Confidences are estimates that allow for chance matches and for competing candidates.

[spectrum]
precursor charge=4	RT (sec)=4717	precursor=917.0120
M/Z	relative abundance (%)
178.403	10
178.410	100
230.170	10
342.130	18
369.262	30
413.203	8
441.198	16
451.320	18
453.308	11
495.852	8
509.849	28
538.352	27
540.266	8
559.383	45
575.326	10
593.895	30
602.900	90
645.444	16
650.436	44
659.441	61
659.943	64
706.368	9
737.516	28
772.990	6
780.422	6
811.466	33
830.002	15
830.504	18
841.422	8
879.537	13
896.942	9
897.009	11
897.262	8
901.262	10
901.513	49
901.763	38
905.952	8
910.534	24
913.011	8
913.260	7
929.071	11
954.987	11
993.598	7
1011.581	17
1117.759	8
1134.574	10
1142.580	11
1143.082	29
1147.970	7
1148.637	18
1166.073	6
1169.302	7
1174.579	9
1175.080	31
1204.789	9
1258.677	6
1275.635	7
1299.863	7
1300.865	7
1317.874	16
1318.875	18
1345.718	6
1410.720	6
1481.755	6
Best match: (tmtpro)-K(tmtpro)PALVSIPEDVVQAEAGGM(ox)HTVC(cam)LSK(tmtpro)
Assignment confidence: very high
Mods: a TMTpro tag on the N-terminus, a TMTpro tag on K1, oxidation on M19, carbamidomethylation on C23 and a TMTpro tag on K26 | Chemical formula: C142[13C]21H273N35[15N]6O48S2 | Calculated mass: 3664.0150 Da | Precursor mass error: +1.1 ppm | Source protein: Regulator of chromosome condensation (RCC1, P18754) | Observed mass: 3664.019 Da
Peak annotations:
- 602.90: b6++
- 659.94: b7++ isotope
- 659.44: b7++
- 559.38: b5++
- 650.44: b7-H2O++
- 811.47: y4
- 369.26: b1++
- 593.90: b6-H2O++
- 1143.08: y19-CH4SO++ isotope
- 509.85: b4++
- 737.52: b1
- 538.35: y2
- 910.53: y5
- 1318.88: b7 isotope
- 451.32: y1
- 830.50: b10++ isotope
- 342.13: internal PED
- 1148.64: y7
- 1011.58: y6
- 1317.87: b7
- 441.20: internal PEDV
- 830.00: b10++
- 879.54: b11++
- 929.07: b12++
- 1142.58: y19-CH4SO++
- 453.31: b3++
- 1174.58: y19++
- 1204.79: b6
- 1117.76: b5
- 540.27: internal PEDVV
- 1300.87: b7-H2O isotope
- 1299.86: b7-H2O
- 1345.72: y10-CH4SO
- 1166.07: y19-NH3++

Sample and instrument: Sample species: Homo sapiens. Experimental condition: strain: HCT116; material: cell lysate; extract: soluble fraction after 48-58 °C heat gradient; multiplexed treatments: water control, O-acetyl-ADP-ribose, ADP-ribose, nicotinamide, NAD, AMP (1 mM each). The sample was digested using trypsin. Acquisition details: instrument Orbitrap Fusion Lumos, fragmentation HCD.